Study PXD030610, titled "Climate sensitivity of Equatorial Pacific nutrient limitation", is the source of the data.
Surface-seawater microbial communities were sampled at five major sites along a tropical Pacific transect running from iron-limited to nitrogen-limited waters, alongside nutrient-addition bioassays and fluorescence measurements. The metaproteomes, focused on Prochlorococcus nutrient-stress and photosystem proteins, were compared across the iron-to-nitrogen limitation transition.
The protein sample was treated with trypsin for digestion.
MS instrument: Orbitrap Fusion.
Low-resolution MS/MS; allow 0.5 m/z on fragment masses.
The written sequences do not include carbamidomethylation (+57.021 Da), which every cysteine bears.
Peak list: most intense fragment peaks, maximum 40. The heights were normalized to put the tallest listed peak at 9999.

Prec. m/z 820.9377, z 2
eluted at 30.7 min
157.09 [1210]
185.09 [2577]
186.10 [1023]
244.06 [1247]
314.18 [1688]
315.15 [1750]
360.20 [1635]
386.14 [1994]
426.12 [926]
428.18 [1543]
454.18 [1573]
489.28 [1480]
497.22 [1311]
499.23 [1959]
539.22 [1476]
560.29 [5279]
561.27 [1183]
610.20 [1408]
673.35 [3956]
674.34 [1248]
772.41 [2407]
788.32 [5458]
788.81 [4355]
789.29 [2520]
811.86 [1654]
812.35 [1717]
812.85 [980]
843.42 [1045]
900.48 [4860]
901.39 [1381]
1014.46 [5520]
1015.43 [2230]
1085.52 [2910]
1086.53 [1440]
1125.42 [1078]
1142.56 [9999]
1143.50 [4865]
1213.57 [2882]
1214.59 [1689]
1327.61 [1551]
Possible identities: none found